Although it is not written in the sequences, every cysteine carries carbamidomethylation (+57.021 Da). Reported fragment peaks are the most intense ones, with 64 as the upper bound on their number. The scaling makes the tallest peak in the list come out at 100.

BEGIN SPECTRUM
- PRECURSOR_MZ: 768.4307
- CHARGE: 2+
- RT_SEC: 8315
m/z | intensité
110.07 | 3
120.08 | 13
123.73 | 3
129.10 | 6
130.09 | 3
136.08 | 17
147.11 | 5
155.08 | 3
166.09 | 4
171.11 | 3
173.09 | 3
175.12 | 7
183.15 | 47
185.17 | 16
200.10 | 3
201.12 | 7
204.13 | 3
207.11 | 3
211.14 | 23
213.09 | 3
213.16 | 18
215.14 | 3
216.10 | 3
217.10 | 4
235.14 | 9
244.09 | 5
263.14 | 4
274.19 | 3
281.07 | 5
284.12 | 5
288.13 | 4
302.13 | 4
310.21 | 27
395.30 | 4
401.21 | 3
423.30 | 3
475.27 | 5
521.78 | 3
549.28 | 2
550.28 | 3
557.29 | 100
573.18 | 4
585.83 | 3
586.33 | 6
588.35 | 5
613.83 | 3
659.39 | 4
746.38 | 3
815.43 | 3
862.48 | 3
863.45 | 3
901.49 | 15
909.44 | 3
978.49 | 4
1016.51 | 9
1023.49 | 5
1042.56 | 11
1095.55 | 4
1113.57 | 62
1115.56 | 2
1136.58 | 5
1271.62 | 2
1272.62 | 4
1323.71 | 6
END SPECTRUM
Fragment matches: y1 +R = 175.12 | y2 +V = 274.19 | y4 +SN = 475.27 | y5 +I = 588.35 | y6 +A = 659.39 | y9 +GNA = 901.49 | y10 +N(+0.98) = 1016.51 | y11 +P = 1113.57 | y11 2+ = 557.29 | y12 2+ +I = 613.83 | y13 +P = 1323.71 | b2 +VL = 213.16 | b3 +P = 310.21 | b4 +I = 423.30 | y11-H2O = 1095.55 | a2 = 185.17 | a4 = 395.30 | int(LP-CO) = 183.15 | int(IS) = 201.12 | int(LP) = 211.14 | int(PN(+0.98)) = 213.09
Ranking:
* VLPIPN(+0.98)GNAAISNVR - 0.99
Monoisotopic mass: 1534.8467 Da
Precursor error: +0.1 ppm
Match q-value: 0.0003

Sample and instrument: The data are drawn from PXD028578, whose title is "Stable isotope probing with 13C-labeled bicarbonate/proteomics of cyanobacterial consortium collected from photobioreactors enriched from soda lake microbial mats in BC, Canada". Conditions of this sample: organism: cyanobacterial consortium (Candidatus Phormidium alkaliphilum with heterotrophic bacteria); material: cell pellet; treatment: 13C-bicarbonate (2% 13C); setting: stirred photobioreactor, 16:8 h light:dark. Digest: trypsin. The instrument was Q Exactive, and the fragmentation method was HCD.